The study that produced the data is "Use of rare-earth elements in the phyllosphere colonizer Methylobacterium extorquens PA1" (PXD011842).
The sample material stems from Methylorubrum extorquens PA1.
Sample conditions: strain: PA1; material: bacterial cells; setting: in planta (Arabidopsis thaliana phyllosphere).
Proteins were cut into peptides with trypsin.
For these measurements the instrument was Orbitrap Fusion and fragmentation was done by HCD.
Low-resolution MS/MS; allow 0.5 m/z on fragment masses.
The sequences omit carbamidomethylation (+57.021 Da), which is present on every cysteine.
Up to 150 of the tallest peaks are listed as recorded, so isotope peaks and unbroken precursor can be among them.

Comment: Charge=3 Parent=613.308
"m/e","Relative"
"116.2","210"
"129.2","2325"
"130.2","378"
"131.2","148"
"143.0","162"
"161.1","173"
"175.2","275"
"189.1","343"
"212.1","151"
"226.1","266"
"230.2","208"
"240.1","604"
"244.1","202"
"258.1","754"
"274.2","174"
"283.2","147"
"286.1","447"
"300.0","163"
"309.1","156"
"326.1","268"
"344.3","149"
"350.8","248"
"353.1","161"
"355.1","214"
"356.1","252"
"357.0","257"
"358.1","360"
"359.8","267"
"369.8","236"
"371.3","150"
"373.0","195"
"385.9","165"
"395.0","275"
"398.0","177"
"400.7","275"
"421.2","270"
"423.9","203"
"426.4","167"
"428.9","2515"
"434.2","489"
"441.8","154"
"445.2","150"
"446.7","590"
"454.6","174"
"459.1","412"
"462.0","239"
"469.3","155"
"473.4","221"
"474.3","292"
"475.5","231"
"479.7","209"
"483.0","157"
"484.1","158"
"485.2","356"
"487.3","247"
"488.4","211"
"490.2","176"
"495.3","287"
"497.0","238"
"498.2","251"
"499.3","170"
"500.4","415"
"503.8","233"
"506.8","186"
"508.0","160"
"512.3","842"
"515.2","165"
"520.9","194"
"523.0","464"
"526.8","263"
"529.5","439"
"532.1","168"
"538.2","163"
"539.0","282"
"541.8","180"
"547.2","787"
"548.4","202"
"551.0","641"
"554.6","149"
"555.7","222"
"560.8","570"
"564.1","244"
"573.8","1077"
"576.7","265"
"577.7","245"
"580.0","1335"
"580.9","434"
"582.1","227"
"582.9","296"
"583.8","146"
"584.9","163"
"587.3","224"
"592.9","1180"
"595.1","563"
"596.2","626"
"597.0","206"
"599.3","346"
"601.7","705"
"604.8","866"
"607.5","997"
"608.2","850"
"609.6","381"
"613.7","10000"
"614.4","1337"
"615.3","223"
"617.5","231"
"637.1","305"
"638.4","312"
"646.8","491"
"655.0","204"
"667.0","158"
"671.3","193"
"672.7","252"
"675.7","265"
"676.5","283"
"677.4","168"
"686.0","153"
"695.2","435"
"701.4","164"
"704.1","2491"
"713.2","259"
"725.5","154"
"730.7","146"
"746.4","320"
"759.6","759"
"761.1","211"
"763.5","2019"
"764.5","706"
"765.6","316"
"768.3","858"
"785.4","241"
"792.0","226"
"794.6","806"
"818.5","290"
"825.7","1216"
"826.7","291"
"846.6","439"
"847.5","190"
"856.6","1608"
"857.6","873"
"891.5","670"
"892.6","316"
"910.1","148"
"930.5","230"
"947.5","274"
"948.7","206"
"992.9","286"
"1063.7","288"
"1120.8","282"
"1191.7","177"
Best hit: TSDKGGTAGATKSELMQR (confident)
Mods: none; Formula: C73H128N24O29S; Theoretical neutral mass: 1836.9000 Da; Intensity explained: 24%; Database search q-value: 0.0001; Order not fixed by the main ion series: G6-T7, M16-Q17
Identified fragments: 161.1 a2+; 175.2 y1+; 189.1 b2+; 359.8 b8++; 423.9 b10++; 434.2 y3+; 474.3 b11++; 512.3 y15+++; 538.2 b12++; 547.2 y4+; 560.8 y10++; 580.0 y17+++; 607.5 prec-H2O+++; 675.7 y13++; 676.5 y5+; 701.4 b8-NH3+; 704.1 y14++; 746.4 y6-NH3+; 763.5 y6+; 764.5 y6+ 13C; 768.3 b16++ or y15++; 825.7 y16++; 891.5 y7+; 892.6 y7+ 13C; 947.5 b11+; 1063.7 y9+; 1191.7 y11+